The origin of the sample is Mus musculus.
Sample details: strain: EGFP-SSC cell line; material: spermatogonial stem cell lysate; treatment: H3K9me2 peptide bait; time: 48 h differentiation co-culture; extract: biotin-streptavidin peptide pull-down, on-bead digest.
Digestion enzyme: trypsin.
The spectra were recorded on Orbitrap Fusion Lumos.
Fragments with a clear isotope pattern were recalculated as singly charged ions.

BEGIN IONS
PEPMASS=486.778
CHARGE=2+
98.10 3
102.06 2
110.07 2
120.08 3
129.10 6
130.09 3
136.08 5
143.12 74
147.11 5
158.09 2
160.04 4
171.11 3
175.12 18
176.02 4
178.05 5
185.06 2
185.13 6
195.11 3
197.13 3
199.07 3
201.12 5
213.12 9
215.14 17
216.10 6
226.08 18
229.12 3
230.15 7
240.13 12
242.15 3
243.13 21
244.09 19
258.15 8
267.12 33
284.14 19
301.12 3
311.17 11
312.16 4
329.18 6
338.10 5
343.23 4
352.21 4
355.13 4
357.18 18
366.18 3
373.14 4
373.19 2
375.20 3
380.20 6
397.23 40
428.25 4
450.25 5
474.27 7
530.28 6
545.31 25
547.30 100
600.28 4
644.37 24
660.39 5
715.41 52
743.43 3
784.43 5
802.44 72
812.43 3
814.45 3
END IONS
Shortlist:
1. [Carbamidomethyl]-ISAVAVAER (leaning, 80%)
Neutral mass: 971.541 Da
Fragment annotation:
175.12  y1
375.20  y3
474.27  y4
545.31  y5
644.37  y6
715.41  y7
802.44  y8
171.11  b1
258.15  b2
329.18  b3
428.25  b4
158.09  y1-NH3
784.43  y8-H2O
240.13  b2-H2O
311.17  b3-H2O
143.12  a1
230.15  a2
242.15  AVA internal
102.06  immonium E